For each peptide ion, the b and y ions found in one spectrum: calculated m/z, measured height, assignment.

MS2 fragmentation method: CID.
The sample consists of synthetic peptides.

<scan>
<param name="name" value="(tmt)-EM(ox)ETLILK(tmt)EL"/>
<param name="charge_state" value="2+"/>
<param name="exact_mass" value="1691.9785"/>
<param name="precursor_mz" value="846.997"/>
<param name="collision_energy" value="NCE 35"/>
<productMz>781.45 716.93 731.49 618.40 1058.70 962.51 359.21 957.65 736.34 635.29 1075.59 1187.74 1334.78 849.42 506.25 667.89</productMz>
<rel_int>1.000 0.550 0.500 0.390 0.300 0.220 0.210 0.200 0.190 0.150 0.130 0.100 0.090 0.050 0.040 0.020</rel_int>
<assignment>"b(9)(2+)" "b(8)(2+)" "y(4)" "y(3)" "y(7)" "b(6)" "b(1)" "y(6)" "b(4)" "b(3)" "b(7)" "y(8)" "y(9)" "b(5)" "b(2)" "y(9)(2+)"</assignment>
</scan>

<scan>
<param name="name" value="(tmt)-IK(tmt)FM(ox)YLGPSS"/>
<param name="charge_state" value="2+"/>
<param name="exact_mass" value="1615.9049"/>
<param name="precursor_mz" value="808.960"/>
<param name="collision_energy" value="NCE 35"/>
<productMz>635.89 664.40 756.44 579.34 1327.78 700.51 1270.76 1157.68 290.13 994.62 347.16 712.92 847.58 343.25 460.24 623.30 1274.67 770.34 917.41</productMz>
<rel_int>1.000 0.920 0.440 0.430 0.140 0.130 0.130 0.120 0.100 0.090 0.080 0.080 0.070 0.060 0.060 0.060 0.050 0.040 0.020</rel_int>
<assignment>"b(6)(2+)" "b(7)(2+)" "b(9)(2+)" "b(5)(2+)" "b(7)" "b(2)" "b(6)" "b(5)" "y(3)" "b(4)" "y(4)" "b(8)(2+)" "b(3)" "b(1)" "y(5)" "y(6)" "y(9)" "y(7)" "y(8)"</assignment>
</scan>

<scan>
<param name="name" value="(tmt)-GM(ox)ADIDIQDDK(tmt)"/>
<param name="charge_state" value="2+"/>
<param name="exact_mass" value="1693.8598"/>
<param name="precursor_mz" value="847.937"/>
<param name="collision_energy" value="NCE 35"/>
<productMz>376.28 491.30 1075.58 1204.57 1319.60 620.29 962.50 606.33 734.39 1190.61 733.38 961.49 1261.65 1089.54 434.23 287.19 505.26 704.85</productMz>
<rel_int>1.000 0.770 0.700 0.450 0.450 0.390 0.230 0.170 0.150 0.110 0.100 0.090 0.080 0.070 0.040 0.030 0.030 0.010</rel_int>
<assignment>"y(1)" "y(2)" "y(7)" "b(9)" "b(10)" "b(4)" "y(6)" "y(3)" "y(4)" "y(8)" "b(5)" "b(7)" "y(9)" "b(8)" "b(2)" "b(1)" "b(3)" "y(10)(2+)"</assignment>
</scan>

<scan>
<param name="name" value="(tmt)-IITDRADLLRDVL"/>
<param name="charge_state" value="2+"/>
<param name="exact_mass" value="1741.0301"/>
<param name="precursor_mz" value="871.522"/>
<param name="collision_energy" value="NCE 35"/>
<productMz>728.47 1014.58 756.44 672.41 1070.63 805.97 698.93 843.49 343.25 535.82 615.38 456.34 828.51 914.53 507.79 700.40 1240.75 557.39 620.88 899.55 502.30 564.33 1127.66 1399.79 457.77 643.86 1286.71</productMz>
<rel_int>1.000 0.980 0.640 0.630 0.340 0.280 0.260 0.100 0.090 0.090 0.090 0.060 0.060 0.060 0.050 0.040 0.040 0.030 0.030 0.030 0.020 0.020 0.020 0.020 0.010 0.010 0.010</rel_int>
<assignment>"y(6)" "b(7)" "b(11)(2+)" "b(4)" "y(9)" "b(12)(2+)" "b(10)(2+)" "y(7)" "b(1)" "y(9)(2+)" "y(5)" "b(2)" "b(5)" "y(8)" "b(7)(2+)" "y(12)(2+)" "b(9)" "b(3)" "b(9)(2+)" "b(6)" "y(4)" "b(8)(2+)" "b(8)" "y(12)" "y(8)(2+)" "y(11)(2+)" "y(11)"</assignment>
</scan>

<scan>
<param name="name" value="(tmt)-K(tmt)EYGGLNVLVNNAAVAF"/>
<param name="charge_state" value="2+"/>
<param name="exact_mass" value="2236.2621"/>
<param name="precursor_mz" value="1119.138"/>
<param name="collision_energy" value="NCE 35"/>
<productMz>1001.08 916.03 951.55 1036.60 880.51 716.47 1531.92 766.47 660.39 1319.77 1432.86 823.49 1220.70 879.53 1645.97 587.43 936.56 993.58 1106.66 1760.01</productMz>
<rel_int>1.000 0.760 0.710 0.680 0.330 0.180 0.180 0.170 0.130 0.130 0.130 0.120 0.060 0.040 0.030 0.020 0.020 0.020 0.020 0.010</rel_int>
<assignment>"b(15)(2+)" "b(13)(2+)" "b(14)(2+)" "b(16)(2+)" "b(12)(2+)" "b(2)" "b(10)" "b(10)(2+)" "b(8)(2+)" "b(8)" "b(9)" "b(11)(2+)" "b(7)" "b(3)" "b(11)" "b(1)" "b(4)" "b(5)" "b(6)" "b(12)"</assignment>
</scan>

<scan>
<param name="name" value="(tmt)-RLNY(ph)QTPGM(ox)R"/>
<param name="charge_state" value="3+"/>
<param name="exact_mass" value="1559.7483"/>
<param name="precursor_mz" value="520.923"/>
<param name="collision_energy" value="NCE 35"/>
<productMz>499.36 476.23 492.75 543.27 620.31 428.72 693.83</productMz>
<rel_int>1.000 0.030 0.020 0.020 0.020 0.010 0.010</rel_int>
<assignment>"b(2)" "y(4)" "b(5)(2+)" "b(6)(2+)" "b(8)(2+)" "b(4)(2+)" "b(9)(2+)"</assignment>
</scan>